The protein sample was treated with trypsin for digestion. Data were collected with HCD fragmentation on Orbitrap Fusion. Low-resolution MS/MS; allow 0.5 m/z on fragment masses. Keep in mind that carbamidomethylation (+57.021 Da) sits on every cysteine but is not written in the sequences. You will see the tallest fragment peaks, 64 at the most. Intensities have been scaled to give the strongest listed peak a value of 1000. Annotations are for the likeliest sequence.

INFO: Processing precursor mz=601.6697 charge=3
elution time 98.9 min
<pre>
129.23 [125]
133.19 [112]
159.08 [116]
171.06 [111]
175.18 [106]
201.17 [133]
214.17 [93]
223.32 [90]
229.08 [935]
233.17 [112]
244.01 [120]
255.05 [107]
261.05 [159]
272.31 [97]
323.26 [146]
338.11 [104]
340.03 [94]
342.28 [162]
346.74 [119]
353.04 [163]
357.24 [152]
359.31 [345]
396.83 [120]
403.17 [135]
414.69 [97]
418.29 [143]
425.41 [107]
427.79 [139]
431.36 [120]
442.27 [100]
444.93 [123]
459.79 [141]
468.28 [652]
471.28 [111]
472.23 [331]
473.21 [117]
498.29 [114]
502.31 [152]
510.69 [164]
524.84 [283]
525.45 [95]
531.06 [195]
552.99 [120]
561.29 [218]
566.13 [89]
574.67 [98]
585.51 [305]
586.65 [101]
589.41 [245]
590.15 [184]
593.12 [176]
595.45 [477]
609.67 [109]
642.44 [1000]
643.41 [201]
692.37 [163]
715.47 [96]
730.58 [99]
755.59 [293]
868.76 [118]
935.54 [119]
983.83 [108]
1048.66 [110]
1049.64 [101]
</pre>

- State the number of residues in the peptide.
  It has 16 residues.

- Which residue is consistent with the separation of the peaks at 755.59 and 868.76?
  The gap equals 113.17 and corresponds to leucine or isoleucine (L/I), which has a residue mass of 113.08.

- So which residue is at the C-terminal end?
  Arginine (R).

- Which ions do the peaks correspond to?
  175.18 [y1] | 272.31 [y2] | 359.31 [y3] | 472.23 [y4] | 585.51 [y5] | 642.44 [y6] | 755.59 [y7] | 868.76 [y8] | 129.23 [b2] | 692.37 [b6] | 346.74 [b6^2] | 935.54 [b8] | 468.28 [b8^2] | 1048.66 [b9] | 524.84 [b9^2] | 342.28 [y3-NH3] | 561.29 [b5-H2O] | 473.21 [y4 iso1] | 586.65 [y5 iso1] | 643.41 [y6 iso1]

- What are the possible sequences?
    AGRFM[Oxidation]LQDLLGLLSPR [99%]

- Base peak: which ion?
  The peak at m/z 642.44 comes from y6, that is, the last 6 residues (GLLSPR), charge 1+.

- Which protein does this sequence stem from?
  Carbon starvation protein A (cstA, A0A2N9AT46), residues 488 to 503; the same sequence is also encoded elsewhere (other genes: 1).